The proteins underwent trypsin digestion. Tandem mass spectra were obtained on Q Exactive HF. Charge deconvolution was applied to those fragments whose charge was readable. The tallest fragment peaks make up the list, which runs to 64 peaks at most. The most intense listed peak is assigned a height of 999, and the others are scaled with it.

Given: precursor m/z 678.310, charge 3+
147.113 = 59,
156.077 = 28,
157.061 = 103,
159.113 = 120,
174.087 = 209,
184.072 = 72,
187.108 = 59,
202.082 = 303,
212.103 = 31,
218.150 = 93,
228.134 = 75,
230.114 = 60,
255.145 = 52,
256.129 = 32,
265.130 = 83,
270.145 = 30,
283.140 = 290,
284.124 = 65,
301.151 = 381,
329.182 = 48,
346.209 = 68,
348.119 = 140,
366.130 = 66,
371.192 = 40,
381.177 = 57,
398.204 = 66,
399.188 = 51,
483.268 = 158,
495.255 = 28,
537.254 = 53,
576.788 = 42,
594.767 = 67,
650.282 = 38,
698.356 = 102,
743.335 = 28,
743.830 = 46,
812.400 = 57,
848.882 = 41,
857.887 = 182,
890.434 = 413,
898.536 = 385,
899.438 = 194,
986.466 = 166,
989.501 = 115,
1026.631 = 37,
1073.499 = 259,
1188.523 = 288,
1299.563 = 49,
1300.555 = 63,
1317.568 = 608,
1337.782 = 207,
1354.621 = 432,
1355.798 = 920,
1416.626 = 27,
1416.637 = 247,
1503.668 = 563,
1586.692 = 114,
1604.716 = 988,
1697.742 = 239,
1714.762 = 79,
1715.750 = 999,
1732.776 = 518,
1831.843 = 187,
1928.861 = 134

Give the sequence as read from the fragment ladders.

The precursor sits at m/z 678.310 with charge 3+, so the neutral mass is 2031.908 Da.

y-ion ladder, read starting at the C-terminus, from H2O plus a proton (19.018):
y1 147.113: +128.095 = K
y2 218.150: +71.037 = A
y3 346.209: +128.059 = Q
y4 483.268: +137.059 = H
y6 698.356: +215.088 = tentatively N + T, or Q + S, order unknown
y7 812.400: +114.044 = N
y8 899.438: +87.038 = S
y9 986.466: +87.028 = S
y10 1073.499: +87.033 = S
y11 1188.523: +115.024 = D
y12 1317.568: +129.045 = E
y13 1416.637: +99.069 = V
y14 1503.668: +87.031 = S
y15 1604.716: +101.048 = T
y16 1732.776: +128.060 = Q
y17 1831.843: +99.067 = V
End of the y ladder to MH+: 201.07 = tentatively N + S, order unknown

The b-ion series, read from the N-terminus, with a start of 1.007 (one proton):
b2 202.082: +201.075 = tentatively N + S, order unknown
b3 301.151: +99.069 = V

Putting the steps together: {201.075}VQTSVEDSSSN{215.088}HQAK. This is not a full sequence.

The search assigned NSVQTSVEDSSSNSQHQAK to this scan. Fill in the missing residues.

NS weighs 201.075, for the gap of 201.075.
SQ weighs 215.091, for the gap of 215.088.
Peptide mass: 2031.909 Da (calculated).

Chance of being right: 99%
Peak identities:
147.113 → y1 +K
218.150 → y2 +A
346.209 → y3 +Q
483.268 → y4 +H
698.356 → y6 +SQ
812.400 → y7 +N
899.438 → y8 +S
986.466 → y9 +S
1073.499 → y10 +S
537.254 → y10++
1188.523 → y11 +D
594.767 → y11++
1317.568 → y12 +E
1416.637 → y13 +V
1503.668 → y14 +S
1604.716 → y15 +T
1732.776 → y16 +Q
1831.843 → y17 +V
202.082 → b2 +NS
301.151 → b3 +V
329.182 → y3-NH3
1299.563 → y12-H2O
650.282 → y12-H2O++
743.335 → y14-H2O++
743.830 → y14-NH3++
1586.692 → y15-H2O
1714.762 → y16-H2O
1715.750 → y16-NH3
857.887 → y16-H2O++
184.072 → b2-H2O
283.140 → b3-H2O
284.124 → b3-NH3
174.087 → a2
159.113 → int. SV-CO
187.108 → int. SV
212.103 → int. QT-H2O
228.134 → int. VQ
230.114 → int. QT